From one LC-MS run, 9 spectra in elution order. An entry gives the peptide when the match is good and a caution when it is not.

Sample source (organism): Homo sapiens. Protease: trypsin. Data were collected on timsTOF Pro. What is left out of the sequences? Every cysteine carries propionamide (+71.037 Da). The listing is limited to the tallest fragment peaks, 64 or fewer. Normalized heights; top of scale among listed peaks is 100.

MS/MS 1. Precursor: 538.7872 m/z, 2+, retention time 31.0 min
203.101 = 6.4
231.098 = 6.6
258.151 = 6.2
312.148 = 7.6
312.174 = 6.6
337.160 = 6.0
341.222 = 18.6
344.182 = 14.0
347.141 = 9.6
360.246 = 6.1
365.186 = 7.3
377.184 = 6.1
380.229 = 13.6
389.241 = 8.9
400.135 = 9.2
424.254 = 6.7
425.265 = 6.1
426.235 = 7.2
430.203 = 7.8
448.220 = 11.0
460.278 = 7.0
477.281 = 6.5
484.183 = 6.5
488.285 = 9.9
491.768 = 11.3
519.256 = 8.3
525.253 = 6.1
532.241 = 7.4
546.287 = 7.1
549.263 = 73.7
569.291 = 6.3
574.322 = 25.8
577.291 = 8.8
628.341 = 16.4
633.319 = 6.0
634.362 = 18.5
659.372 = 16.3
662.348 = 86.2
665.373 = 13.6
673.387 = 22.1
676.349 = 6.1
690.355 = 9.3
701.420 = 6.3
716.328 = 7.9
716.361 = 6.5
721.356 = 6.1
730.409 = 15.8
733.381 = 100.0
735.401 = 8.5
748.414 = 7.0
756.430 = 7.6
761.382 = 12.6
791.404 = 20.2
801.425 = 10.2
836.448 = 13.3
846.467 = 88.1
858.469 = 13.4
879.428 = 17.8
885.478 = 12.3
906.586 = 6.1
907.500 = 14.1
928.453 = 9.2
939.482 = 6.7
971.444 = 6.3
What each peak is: 377.184 y3, 448.220 y4, 549.263 y5, 662.348 y6, 733.381 y7, 846.467 y8, 231.098 b2, 344.182 b3, 430.203 y4-H2O, 532.241 y5-NH3, 716.361 y7-NH3, 203.101 a2
Putative peptide: TELALTASDR [confident]
Modified residues: none
Precursor error: +8.3 ppm
Taxon: Homo sapiens
Observed mass: 1075.560 Da
Residues whose order the peaks leave open: T1-E2, S8-R10

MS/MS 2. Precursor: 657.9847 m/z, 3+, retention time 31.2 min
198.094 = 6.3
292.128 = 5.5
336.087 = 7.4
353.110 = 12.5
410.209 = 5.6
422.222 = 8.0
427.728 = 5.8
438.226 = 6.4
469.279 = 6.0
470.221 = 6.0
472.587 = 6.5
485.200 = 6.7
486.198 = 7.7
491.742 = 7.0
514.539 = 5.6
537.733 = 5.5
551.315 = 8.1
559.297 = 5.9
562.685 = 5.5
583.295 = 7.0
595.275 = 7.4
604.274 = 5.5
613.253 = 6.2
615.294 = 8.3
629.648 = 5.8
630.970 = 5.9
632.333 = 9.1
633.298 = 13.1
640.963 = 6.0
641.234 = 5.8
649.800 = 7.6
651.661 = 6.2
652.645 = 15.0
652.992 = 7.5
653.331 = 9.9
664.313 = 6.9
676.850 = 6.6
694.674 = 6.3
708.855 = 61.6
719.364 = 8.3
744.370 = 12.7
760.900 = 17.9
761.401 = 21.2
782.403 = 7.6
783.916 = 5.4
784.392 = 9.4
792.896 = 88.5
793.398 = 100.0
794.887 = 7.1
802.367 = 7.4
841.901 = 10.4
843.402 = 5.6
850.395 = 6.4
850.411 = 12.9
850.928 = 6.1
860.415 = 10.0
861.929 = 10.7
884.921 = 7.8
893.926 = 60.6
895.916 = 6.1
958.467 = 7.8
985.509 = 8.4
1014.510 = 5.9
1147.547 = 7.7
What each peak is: 551.315 y4, 708.855 y11++, 744.370 y12++, 792.896 y13++, 850.411 y14++, 893.926 y15++, 485.200 b5, 595.275 y9-NH3++, 676.850 y11-CH4SO++, 760.900 y13-CH4SO++, 841.901 y14-NH3++, 861.929 y15-CH4SO++, 884.921 y15-H2O++, 761.401 y13-CH4SO++ isotope, 793.398 y13++ isotope
Putative peptide: GQSDPAPLQHQM[Oxidation]DIYQK [likely]; GQSDPAP[Oxidation]LQHQMDIYQK [unlikely]
Taxon: Homo sapiens
Observed mass: 1970.932 Da

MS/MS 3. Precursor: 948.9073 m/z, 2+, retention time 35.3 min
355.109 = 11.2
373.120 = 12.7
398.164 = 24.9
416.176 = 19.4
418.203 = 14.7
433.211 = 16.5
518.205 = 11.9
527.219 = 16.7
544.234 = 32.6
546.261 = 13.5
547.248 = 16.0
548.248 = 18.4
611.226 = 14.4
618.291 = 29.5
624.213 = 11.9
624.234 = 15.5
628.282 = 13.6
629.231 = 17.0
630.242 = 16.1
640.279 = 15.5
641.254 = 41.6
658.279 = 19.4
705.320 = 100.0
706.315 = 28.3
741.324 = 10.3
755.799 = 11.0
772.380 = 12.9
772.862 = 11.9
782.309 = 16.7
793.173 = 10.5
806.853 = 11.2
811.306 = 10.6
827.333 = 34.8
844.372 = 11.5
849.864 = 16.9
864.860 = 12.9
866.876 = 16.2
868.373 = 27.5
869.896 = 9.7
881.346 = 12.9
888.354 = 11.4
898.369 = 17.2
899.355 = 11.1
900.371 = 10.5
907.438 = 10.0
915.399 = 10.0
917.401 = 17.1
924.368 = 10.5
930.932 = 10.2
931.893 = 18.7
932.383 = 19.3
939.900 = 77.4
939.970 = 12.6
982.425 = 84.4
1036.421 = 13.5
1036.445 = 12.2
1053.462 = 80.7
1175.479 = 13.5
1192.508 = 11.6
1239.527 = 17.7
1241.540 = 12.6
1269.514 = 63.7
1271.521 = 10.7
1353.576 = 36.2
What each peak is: 418.203 y3, 547.248 y4, 618.291 y5, 705.320 y6, 868.373 y7, 982.425 y8, 1053.462 y9, 1239.527 y10, 1353.576 y11, 741.324 y12++, 416.176 b4, 544.234 b5, 658.279 b6, 844.372 b7, 915.399 b8, 1192.508 b10, 1036.421 y9-NH3, 398.164 b4-H2O, 527.219 b5-NH3, 640.279 b6-H2O, 641.254 b6-NH3, 827.333 b7-NH3, 898.369 b8-NH3, 1175.479 b10-NH3, 939.900 precursor-H2O++
Putative peptide: QASEQNWANYSAEQN[Deamidated]R [likely]; QASEQNWANYSAEQ[Deamidated]NR [unlikely]
Taxon: Homo sapiens
Observed mass: 1895.800 Da

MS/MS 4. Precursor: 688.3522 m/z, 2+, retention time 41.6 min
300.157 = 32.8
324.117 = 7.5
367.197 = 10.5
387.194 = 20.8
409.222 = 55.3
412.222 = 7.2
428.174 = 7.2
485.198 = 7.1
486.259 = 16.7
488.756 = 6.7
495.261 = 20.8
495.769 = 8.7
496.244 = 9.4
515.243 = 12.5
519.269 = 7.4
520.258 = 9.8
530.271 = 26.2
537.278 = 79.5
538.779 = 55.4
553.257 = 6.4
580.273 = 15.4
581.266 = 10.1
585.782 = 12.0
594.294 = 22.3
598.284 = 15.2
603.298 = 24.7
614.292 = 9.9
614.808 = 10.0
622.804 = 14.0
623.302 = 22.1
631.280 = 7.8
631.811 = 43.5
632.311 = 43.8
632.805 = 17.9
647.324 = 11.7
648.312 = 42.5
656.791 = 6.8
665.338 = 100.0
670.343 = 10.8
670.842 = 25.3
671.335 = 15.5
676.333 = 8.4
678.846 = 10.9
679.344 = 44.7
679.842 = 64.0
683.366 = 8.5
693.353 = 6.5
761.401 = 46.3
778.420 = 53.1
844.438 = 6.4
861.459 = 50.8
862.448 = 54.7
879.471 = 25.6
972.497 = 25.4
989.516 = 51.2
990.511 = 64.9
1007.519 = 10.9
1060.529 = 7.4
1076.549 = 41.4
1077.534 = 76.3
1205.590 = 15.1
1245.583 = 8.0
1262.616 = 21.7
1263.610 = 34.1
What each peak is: 409.222 y3, 537.278 y4, 665.338 y5, 778.420 y6, 861.459 y7, 989.516 y8, 495.261 y8++, 1076.549 y9, 538.779 y9++, 1205.590 y10, 603.298 y10++, 1262.616 y11, 631.811 y11++, 300.157 b3, 387.194 b4, 515.243 b5, 598.284 b6, 519.269 y4-H2O, 520.258 y4-NH3, 647.324 y5-H2O, 648.312 y5-NH3, 761.401 y6-NH3, 844.438 y7-NH3, 972.497 y8-NH3, 486.259 y8-H2O++, 530.271 y9-NH3++, 594.294 y10-H2O++, 1245.583 y11-NH3, 622.804 y11-H2O++, 623.302 y11-NH3++, 580.273 b6-H2O, 581.266 b6-NH3, 693.353 b7-H2O, 679.344 precursor-H2O++, 679.842 precursor-NH3++, 412.222 int. SQT[Dehydrated]L, 632.311 y11++ isotope
Putative peptide: LGESQT[Dehydrated]LQQFSR [probable]
Modified residues: dehydration on T6
Precursor error: +0.5 ppm
Taxon: Homo sapiens
Observed mass: 1374.690 Da
Residues whose order the peaks leave open: F10-R12

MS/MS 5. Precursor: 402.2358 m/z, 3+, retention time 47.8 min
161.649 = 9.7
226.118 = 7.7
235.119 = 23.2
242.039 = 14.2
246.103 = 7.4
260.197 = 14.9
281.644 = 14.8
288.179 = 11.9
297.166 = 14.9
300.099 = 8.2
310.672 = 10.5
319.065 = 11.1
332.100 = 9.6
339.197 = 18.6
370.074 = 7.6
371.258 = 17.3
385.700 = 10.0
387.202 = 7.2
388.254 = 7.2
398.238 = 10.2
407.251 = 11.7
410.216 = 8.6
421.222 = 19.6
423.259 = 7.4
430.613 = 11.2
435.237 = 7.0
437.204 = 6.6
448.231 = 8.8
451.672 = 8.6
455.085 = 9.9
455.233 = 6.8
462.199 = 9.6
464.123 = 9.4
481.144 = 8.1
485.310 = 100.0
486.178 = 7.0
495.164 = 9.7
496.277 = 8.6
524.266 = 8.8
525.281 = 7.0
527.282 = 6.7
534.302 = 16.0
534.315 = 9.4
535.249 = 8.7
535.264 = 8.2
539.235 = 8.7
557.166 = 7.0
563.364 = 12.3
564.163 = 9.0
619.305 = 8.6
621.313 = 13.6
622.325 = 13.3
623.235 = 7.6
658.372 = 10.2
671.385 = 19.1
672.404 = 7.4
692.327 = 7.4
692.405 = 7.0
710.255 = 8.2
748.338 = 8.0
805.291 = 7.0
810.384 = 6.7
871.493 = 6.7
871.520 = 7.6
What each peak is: 260.197 y2, 388.254 y3, 485.310 y4, 671.385 y5, 871.493 y7, 421.222 b4, 534.302 b5, 496.277 y8-NH3++, 387.202 int. SLW, 435.237 int. PHSL, 525.281 int. LWPQ, 621.313 int. PHSLW
Putative peptide: VPHSLWPQIK [confident]
Modified residues: none
Precursor error: +7.6 ppm
Taxon: Homo sapiens
Observed mass: 1203.686 Da
Residues whose order the peaks leave open: V1-H3, I9-K10

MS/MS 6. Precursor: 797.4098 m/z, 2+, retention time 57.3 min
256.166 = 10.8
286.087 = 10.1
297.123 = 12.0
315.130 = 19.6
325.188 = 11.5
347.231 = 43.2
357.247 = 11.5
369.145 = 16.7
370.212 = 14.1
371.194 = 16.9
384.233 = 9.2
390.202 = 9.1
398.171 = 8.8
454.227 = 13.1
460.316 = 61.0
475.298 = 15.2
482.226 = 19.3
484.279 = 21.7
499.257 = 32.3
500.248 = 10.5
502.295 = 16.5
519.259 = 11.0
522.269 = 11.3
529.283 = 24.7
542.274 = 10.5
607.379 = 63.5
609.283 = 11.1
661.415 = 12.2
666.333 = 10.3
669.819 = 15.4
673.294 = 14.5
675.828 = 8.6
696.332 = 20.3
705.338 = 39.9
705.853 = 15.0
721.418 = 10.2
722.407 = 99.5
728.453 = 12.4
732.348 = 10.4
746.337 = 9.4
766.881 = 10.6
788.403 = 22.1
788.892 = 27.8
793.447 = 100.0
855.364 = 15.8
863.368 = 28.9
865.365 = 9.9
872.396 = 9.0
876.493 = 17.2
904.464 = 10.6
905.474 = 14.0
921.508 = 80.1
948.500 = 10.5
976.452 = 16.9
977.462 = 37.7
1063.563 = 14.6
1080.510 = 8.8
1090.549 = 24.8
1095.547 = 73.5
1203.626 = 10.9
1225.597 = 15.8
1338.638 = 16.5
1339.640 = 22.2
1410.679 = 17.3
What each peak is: 347.231 y3, 460.316 y4, 607.379 y5, 722.407 y6, 793.447 y7, 921.508 y8, 1095.547 y9, 1338.638 y11, 669.819 y11++, 705.338 y12++, 256.166 b3, 370.212 b4, 499.257 b5, 673.294 b6, 872.396 b8, 904.464 y8-NH3, 696.332 y12-H2O++, 482.226 b5-NH3, 855.364 b8-NH3, 788.403 precursor-H2O++, 788.892 precursor-NH3++, 315.130 int. ANE, 1339.640 y11 isotope
Putative peptide: AIANECQAN[Deamidated]FISIK [confident]
Modified residues: deamidation on N9
Precursor error: +11.4 ppm
Taxon: Homo sapiens
Observed mass: 1592.805 Da
Residues whose order the peaks leave open: A1-I2, S12-K14

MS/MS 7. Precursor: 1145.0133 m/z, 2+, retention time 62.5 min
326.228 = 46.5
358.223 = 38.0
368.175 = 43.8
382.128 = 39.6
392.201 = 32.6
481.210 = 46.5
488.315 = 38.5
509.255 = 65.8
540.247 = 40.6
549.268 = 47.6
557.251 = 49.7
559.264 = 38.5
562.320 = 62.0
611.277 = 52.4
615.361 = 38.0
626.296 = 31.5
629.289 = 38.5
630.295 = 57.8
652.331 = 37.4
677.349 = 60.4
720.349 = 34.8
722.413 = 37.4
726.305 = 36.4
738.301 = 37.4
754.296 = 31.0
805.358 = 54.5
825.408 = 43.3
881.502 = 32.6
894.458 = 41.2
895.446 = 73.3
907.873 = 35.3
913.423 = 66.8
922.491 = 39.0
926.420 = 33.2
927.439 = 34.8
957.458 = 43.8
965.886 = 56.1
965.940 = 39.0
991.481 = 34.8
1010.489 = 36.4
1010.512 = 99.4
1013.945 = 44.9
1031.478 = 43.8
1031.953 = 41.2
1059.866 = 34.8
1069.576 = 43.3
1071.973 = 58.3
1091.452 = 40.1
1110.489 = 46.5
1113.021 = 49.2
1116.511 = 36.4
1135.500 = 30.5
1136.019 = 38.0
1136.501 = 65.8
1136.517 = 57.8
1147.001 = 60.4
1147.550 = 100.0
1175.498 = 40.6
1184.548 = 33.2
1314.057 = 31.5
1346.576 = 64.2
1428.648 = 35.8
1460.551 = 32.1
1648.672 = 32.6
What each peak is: 562.320 y5, 677.349 y6, 895.446 y8, 1010.489 y9, 549.268 y10++, 629.289 b6, 1091.452 b10, 540.247 b5-H2O, 611.277 b6-H2O, 726.305 b7-H2O, 926.420 b9-H2O, 1175.498 b11-NH3, 1113.021 precursor-CH4SO++, 1136.019 precursor-H2O++, 1136.501 precursor-NH3++, 1136.517 precursor-H2O++ isotope
Putative peptide: DLNSQADSLM[Oxidation]TSS[Formyl]AFDTSQVK [unlikely]
Observed mass: 2288.012 Da

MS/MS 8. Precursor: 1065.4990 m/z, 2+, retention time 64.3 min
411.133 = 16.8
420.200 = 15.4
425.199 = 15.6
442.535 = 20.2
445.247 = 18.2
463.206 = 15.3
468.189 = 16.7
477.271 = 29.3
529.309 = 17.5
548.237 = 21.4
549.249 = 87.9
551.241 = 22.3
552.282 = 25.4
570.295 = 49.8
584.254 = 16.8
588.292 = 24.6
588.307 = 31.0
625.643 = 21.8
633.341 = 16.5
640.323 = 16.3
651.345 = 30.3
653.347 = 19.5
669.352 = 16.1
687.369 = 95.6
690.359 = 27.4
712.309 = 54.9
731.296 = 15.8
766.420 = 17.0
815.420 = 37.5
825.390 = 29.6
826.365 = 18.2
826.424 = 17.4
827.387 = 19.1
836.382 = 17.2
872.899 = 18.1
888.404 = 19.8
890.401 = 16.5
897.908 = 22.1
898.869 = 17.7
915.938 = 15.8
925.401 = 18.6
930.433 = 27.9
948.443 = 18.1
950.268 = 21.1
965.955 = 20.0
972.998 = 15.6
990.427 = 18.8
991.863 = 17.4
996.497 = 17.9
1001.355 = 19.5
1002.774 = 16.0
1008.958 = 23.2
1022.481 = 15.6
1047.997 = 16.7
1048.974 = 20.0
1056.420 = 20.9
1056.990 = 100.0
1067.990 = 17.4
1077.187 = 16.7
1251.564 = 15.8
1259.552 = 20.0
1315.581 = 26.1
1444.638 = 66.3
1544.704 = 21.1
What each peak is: 420.200 y3, 549.249 y4, 712.309 y5, 825.390 y6, 1315.581 y11, 1008.958 y18++, 588.292 b6, 687.369 b7, 815.420 b8, 570.295 b6-H2O, 669.352 b7-H2O, 1056.990 precursor-NH3++
Putative peptide: ISASTQVQGGDFNLYENMR [probable]
Modified residues: none
Precursor error: -0.6 ppm
Taxon: Homo sapiens
Observed mass: 2128.983 Da
Residues whose order the peaks leave open: S2-Q6, G9-N13, N17-R19

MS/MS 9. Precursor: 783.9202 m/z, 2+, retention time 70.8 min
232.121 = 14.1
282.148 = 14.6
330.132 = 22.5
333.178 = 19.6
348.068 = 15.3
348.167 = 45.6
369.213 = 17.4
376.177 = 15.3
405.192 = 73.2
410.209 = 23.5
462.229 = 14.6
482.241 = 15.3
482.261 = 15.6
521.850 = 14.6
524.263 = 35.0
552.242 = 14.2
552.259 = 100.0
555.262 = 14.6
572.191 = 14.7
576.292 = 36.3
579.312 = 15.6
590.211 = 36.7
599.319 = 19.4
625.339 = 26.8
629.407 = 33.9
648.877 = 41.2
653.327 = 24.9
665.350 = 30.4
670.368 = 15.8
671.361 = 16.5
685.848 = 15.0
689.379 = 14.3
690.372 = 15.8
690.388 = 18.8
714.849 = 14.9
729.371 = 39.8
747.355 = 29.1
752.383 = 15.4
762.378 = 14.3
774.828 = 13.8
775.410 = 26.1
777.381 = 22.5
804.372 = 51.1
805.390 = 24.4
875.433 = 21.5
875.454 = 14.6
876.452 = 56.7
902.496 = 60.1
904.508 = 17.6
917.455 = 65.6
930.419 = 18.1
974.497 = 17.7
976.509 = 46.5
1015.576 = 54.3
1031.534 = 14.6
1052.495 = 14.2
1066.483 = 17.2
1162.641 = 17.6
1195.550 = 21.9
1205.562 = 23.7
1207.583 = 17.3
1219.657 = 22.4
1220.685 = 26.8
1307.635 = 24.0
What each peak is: 629.407 y5, 902.496 y8, 1015.576 y9, 1162.641 y10, 1219.657 y11, 348.167 b3, 405.192 b4, 552.259 b5, 665.350 b6, 752.383 b7, 1066.483 b10, 1307.635 b12, 805.390 b8-H2O, 524.263 a5, 775.410 precursor-NH3++
Putative peptide: IN[Ammonia-loss]HGFLSADQQLIK [likely]
Observed mass: 1565.826 Da